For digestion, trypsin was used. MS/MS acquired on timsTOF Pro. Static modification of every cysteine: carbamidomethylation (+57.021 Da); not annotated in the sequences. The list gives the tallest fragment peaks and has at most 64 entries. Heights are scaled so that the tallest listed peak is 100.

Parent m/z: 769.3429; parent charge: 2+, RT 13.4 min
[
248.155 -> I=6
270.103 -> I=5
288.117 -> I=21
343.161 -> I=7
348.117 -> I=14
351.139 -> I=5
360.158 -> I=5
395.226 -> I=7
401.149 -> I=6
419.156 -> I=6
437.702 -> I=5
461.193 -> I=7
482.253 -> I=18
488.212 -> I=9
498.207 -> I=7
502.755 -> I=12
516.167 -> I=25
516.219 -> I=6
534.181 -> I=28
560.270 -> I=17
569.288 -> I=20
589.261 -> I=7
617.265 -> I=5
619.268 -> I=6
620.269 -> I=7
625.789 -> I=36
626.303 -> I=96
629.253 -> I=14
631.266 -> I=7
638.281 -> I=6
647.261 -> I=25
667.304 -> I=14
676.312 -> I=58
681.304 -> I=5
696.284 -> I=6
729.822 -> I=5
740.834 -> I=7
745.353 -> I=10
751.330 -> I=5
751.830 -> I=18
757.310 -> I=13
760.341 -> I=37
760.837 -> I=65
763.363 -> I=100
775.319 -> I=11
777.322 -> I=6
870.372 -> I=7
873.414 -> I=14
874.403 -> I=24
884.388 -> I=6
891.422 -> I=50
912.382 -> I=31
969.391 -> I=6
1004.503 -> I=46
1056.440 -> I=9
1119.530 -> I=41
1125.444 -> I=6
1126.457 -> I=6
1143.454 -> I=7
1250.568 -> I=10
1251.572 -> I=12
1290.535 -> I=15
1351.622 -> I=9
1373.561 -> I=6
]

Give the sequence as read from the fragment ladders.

In neutral form, the 2+ precursor at m/z 769.3429 has a mass of 1536.671 Da.

y series, reading in from the C-terminus, initial value water plus a proton (19.018):
y2 248.155: +229.137 = a gap that may be K + T (this step gives no order)
y3 395.226: +147.071 = F
y4 482.253: +87.027 = S
y5 569.288: +87.035 = S
y6 626.303: +57.015 = G
y7 763.363: +137.060 = H
y8 891.422: +128.059 = Q
y9 1004.503: +113.081 = L/I
y10 1119.530: +115.027 = D
y11 1250.568: +131.038 = M
y12 1351.622: +101.054 = T
Gap from the last y ion to MH+: 186.06 = a gap that may be A + D, or E + G (this step gives no order)

b fragments, read from the N-terminus, starting with one proton (1.007):
b 288.117: +287.110 = a gap that may be T + W (this step gives no order)
b 419.156: +131.039 = M
b 534.181: +115.025 = D
b 647.261: +113.080 = L/I
b 775.319: +128.058 = Q
b 912.382: +137.063 = H
b 969.391: +57.009 = G
b 1056.440: +87.049 = S
b 1143.454: +87.014 = S
b 1290.535: +147.081 = F
Remainder from the last b ion to MH+ minus water: 229.13 = a gap that may be K + T (this step gives no order)

So far the sequence reads [186.06 Da]TMDLQHGSSF[229.137 Da], with masses in place of the unread parts. Leu and Ile weigh the same, so both are written L.

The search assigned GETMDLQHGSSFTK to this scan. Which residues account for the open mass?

186.06 Da is GE, whose residues add up to 186.064.
229.137 Da is TK, whose residues add up to 229.143.
Peptide mass: 1536.688 Da (calculated).

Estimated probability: 99%
Peak identities: y2 (248.155), b3-H2O (270.103), b3 (288.117), internal-TMD (348.117), y3 (395.226), b4-H2O (401.149), b4 (419.156), y8-NH3++ (437.702), y4 (482.253), internal-MDLQ (488.212), y9++ (502.755), b5-H2O (516.167), b5 (534.181), y10++ (560.270), y5 (569.288), y11-NH3++ (617.265), a6 (619.268), y11++ (625.789), y6 (626.303), b6-H2O (629.253), b6 (647.261), y12-H2O++ (667.304), y12++ (676.312), b13++ (696.284), y13++ (740.834), y7-H2O (745.353), b7-H2O (757.310), p-H2O++ (760.341), p-NH3++ (760.837), y7 (763.363), b7 (775.319), y8-H2O (873.414), y8-NH3 (874.403), a8 (884.388), y8 (891.422), b8 (912.382), b9 (969.391), y9 (1004.503), b10 (1056.440), y10 (1119.530), b11-H2O (1125.444), b11-H2O iso1 (1126.457), b11 (1143.454), y11 (1250.568), y11 iso1 (1251.572), b12 (1290.535), y12 (1351.622), b13-H2O (1373.561)